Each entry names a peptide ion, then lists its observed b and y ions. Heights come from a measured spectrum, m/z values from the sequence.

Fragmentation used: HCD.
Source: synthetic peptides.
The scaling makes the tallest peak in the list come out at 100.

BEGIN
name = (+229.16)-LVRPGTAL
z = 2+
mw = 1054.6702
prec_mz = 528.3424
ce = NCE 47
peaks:
> 132.102, 34 = y1
> 203.139, 26 = y2
> 304.187, 4 = y3
> 343.254, 100 = b1
> 348.242, 2 = b4 2+
> 361.208, 2 = y4
> 376.753, 4 = b5 2+
> 427.276, 7 = b6 2+
> 442.323, 47 = b2
> 458.261, 36 = y5
> 462.795, 3 = b7 2+
> 614.362, 4 = y6
> 713.430, 13 = y7
> 853.546, 2 = b6
END

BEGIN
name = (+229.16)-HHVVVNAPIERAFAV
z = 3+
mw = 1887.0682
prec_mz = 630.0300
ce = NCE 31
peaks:
> 118.086, 7 = y1
> 189.123, 5 = y2
> 252.648, 43 = b2 2+
> 302.182, 100 = b3 2+
> 351.716, 93 = b4 2+
> 367.229, 17 = b1
> 401.250, 31 = b5 2+
> 407.229, 4 = y4
> 451.758, 24 = y8 2+
> 458.272, 66 = b6 2+
> 493.790, 37 = b7 2+
> 504.288, 45 = b2
> 563.330, 5 = y5
> 603.356, 28 = b3
> 692.373, 9 = y6
> 702.425, 16 = b4
> 801.493, 6 = b5
> 805.457, 9 = y7
> 850.483, 7 = b13 2+
> 886.002, 4 = b14 2+
> 902.509, 85 = y8
> 915.536, 6 = b6
> 973.547, 17 = y9
> 986.573, 6 = b7
> 1087.589, 34 = y10
> 1186.658, 18 = y11
> 1285.726, 10 = y12
END

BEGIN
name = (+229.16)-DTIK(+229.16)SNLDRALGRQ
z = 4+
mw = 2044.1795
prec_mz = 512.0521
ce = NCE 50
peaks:
> 147.076, 31 = y1
> 303.178, 4 = y2
> 310.182, 10 = y8 3+
> 345.197, 62 = b1
> 350.714, 23 = y6 2+
> 360.199, 31 = y3
> 377.207, 2 = y10 3+
> 408.228, 1 = y7 2+
> 446.245, 100 = b2
> 458.797, 54 = b4 2+
> 464.770, 1 = y8 2+
> 473.283, 28 = y4
> 501.296, 14 = b9 3+
> 502.313, 20 = b5 2+
> 524.975, 9 = b10 3+
> 544.320, 31 = y5
> 559.329, 73 = b3
> 562.670, 1 = b11 3+
> 565.307, 4 = y10 2+
> 567.670, 2 = y13 3+
> 581.677, 6 = b12 3+
> 615.877, 3 = b7 2+
> 673.390, 15 = b8 2+
> 700.421, 6 = y6
> 751.441, 3 = b9 2+
> 1345.773, 1 = b8
END

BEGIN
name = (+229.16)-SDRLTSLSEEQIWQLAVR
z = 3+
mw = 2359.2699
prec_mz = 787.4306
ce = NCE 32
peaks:
> 175.119, 43 = y1
> 274.187, 6 = y2
> 294.669, 9 = b3 2+
> 317.202, 2 = b1
> 345.224, 14 = y3
> 351.211, 2 = b4 2+
> 386.727, 3 = y6 2+
> 401.735, 5 = b5 2+
> 432.229, 14 = b2
> 445.251, 8 = b6 2+
> 458.309, 17 = y4
> 501.793, 11 = b7 2+
> 507.298, 1 = y8 2+
> 545.309, 13 = b8 2+
> 586.367, 28 = y5
> 588.330, 1 = b3
> 609.830, 37 = b9 2+
> 674.351, 47 = b10 2+
> 701.414, 2 = b4
> 738.381, 100 = b11 2+
> 772.446, 85 = y6
> 794.923, 66 = b12 2+
> 802.462, 2 = b5
> 885.531, 33 = y7
> 887.962, 20 = b13 2+
> 889.494, 3 = b6
> 951.992, 28 = b14 2+
> 965.031, 17 = y16 2+
> 1002.578, 5 = b7
> 1008.534, 15 = b15 2+
> 1013.589, 27 = y8
> 1022.545, 3 = y17 2+
> 1044.052, 15 = b16 2+
> 1089.610, 3 = b8
> 1093.586, 15 = b17 2+
> 1142.632, 19 = y9
> 1218.653, 5 = b9
> 1271.674, 9 = y10
> 1347.695, 6 = b10
> 1358.706, 12 = y11
> 1471.790, 3 = y12
> 1475.754, 6 = b11
> 1558.822, 2 = y13
> 1588.838, 4 = b12
> 1659.870, 2 = y14
> 1772.954, 1 = y15
END

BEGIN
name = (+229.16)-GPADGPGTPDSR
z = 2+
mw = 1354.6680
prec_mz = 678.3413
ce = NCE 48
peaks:
> 175.119, 21 = y1
> 262.151, 100 = y2
> 287.192, 19 = b1
> 384.244, 2 = b2
> 455.282, 8 = b3
> 474.231, 6 = y4
> 570.308, 34 = b4
> 575.278, 1 = y5
> 627.330, 14 = b5
> 632.300, 2 = y6
> 729.353, 3 = y7
> 781.404, 3 = b7
> 786.374, 22 = y8
> 882.452, 1 = b8
END

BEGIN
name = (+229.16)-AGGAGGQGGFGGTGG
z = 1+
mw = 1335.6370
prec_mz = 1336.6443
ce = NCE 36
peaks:
> 133.061, 2 = y2
> 234.108, 5 = y3
> 301.207, 87 = b1
> 358.229, 51 = b2
> 415.250, 98 = b3
> 486.287, 94 = b4
> 495.220, 6 = y6
> 543.309, 74 = b5
> 552.241, 3 = y7
> 600.330, 91 = b6
> 609.263, 6 = y8
> 728.389, 100 = b7
> 785.410, 61 = b8
> 794.343, 2 = y10
> 842.432, 78 = b9
> 989.500, 33 = b10
> 1046.522, 26 = b11
> 1103.543, 18 = b12
> 1204.591, 6 = b13
> 1261.612, 4 = b14
END

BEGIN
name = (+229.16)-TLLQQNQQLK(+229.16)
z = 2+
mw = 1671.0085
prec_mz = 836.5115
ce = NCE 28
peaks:
> 331.218, 37 = b1
> 376.276, 100 = y1
> 444.302, 57 = b2
> 489.360, 29 = y2
> 557.386, 66 = b3
> 617.418, 25 = y3
> 685.445, 46 = b4
> 745.477, 13 = y4
> 813.503, 30 = b5
> 859.520, 48 = y5
> 927.546, 14 = b6
> 987.578, 35 = y6
> 1055.605, 24 = b7
> 1115.637, 40 = y7
> 1183.663, 33 = b8
> 1228.721, 30 = y8
> 1296.747, 41 = b9
> 1341.805, 26 = y9
END

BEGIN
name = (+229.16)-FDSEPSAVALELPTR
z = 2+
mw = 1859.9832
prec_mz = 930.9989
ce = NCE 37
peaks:
> 175.119, 29 = y1
> 276.167, 2 = y2
> 373.219, 33 = y3
> 377.239, 28 = b1
> 486.303, 74 = y4
> 492.266, 100 = b2
> 579.298, 28 = b3
> 615.346, 9 = y5
> 708.340, 81 = b4
> 728.430, 6 = y6
> 799.467, 15 = y7
> 805.393, 5 = b5
> 892.425, 11 = b6
> 898.536, 8 = y8
> 963.462, 40 = b7
> 969.573, 8 = y9
> 1056.605, 6 = y10
> 1062.531, 25 = b8
> 1133.568, 26 = b9
> 1153.658, 88 = y11
> 1246.652, 9 = b10
> 1282.700, 9 = y12
> 1369.732, 49 = y13
> 1375.694, 20 = b11
> 1484.759, 18 = y14
> 1488.778, 5 = b12
END

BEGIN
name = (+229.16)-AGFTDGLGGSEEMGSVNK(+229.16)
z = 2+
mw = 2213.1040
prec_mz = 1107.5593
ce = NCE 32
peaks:
> 301.207, 17 = b1
> 358.229, 9 = b2
> 376.276, 24 = y1
> 490.319, 36 = y2
> 505.297, 17 = b3
> 589.387, 10 = y3
> 606.345, 11 = b4
> 676.419, 10 = y4
> 721.372, 100 = b5
> 733.441, 22 = y5
> 778.393, 13 = b6
> 864.481, 22 = y6
> 891.477, 18 = b7
> 948.499, 15 = b8
> 993.524, 10 = y7
> 1005.520, 6 = b9
> 1092.552, 9 = b10
> 1122.566, 7 = y8
> 1221.595, 9 = b11
> 1266.620, 8 = y10
> 1323.641, 13 = y11
> 1350.637, 5 = b12
> 1493.747, 21 = y13
END

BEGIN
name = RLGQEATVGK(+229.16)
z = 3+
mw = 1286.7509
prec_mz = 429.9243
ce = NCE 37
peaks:
> 270.192, 5 = b2
> 292.661, 3 = b5 2+
> 327.214, 7 = b3
> 376.276, 18 = y1
> 433.297, 100 = y2
> 455.272, 21 = b4
> 532.366, 19 = y3
> 584.315, 35 = b5
> 633.413, 9 = y4
> 655.352, 14 = b6
> 756.400, 7 = b7
END

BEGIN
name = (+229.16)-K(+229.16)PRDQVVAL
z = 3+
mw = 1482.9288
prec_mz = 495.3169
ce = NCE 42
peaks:
> 132.102, 61 = y1
> 203.139, 28 = y2
> 294.218, 11 = b1 2+
> 420.795, 7 = b3 2+
> 478.308, 91 = b4 2+
> 529.334, 3 = y5
> 542.337, 100 = b5 2+
> 587.428, 10 = b1
> 591.872, 57 = b6 2+
> 641.406, 20 = b7 2+
> 676.924, 3 = b8 2+
> 897.515, 4 = y8
> 955.609, 1 = b4
> 1083.667, 2 = b5
> 1182.736, 1 = b6
END

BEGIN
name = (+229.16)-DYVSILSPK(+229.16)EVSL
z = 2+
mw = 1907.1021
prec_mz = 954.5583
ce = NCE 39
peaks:
> 219.134, 1 = y2
> 345.197, 100 = b1
> 508.260, 71 = b2
> 607.329, 47 = b3
> 694.361, 63 = b4
> 731.440, 9 = b9 2+
> 782.463, 6 = y12 2+
> 795.961, 20 = b10 2+
> 804.503, 4 = y5
> 807.445, 30 = b5
> 845.495, 5 = b11 2+
> 889.011, 3 = b12 2+
> 901.556, 38 = y6
> 920.529, 22 = b6
> 988.588, 16 = y7
> 1007.561, 14 = b7
> 1101.672, 8 = y8
> 1214.756, 2 = y9
> 1301.788, 6 = y10
> 1400.856, 2 = y11
END

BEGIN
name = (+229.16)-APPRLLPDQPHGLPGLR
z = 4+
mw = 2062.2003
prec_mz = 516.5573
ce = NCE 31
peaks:
> 175.119, 10 = y1
> 221.642, 2 = y4 2+
> 301.207, 5 = b1
> 326.211, 6 = b4 2+
> 345.224, 1 = y3
> 375.224, 15 = y7 2+
> 382.753, 2 = b5 2+
> 396.216, 2 = y11 3+
> 398.260, 1 = b2
> 423.751, 13 = y8 2+
> 439.295, 13 = b6 2+
> 442.277, 45 = y4
> 484.616, 20 = b11 3+
> 487.780, 5 = y9 2+
> 503.623, 39 = b12 3+
> 541.317, 15 = b13 3+
> 545.335, 100 = b8 2+
> 555.361, 8 = y5
> 588.341, 3 = y16 3+
> 592.675, 7 = b15 3+
> 593.820, 10 = y11 2+
> 609.364, 92 = b9 2+
> 612.383, 60 = y6
> 630.370, 2 = b16 3+
> 650.362, 2 = y12 2+
> 657.890, 3 = b10 2+
> 706.904, 1 = y13 2+
> 726.420, 2 = b11 2+
> 749.442, 17 = y7
> 754.930, 4 = b12 2+
> 811.472, 4 = b13 2+
> 846.494, 8 = y8
END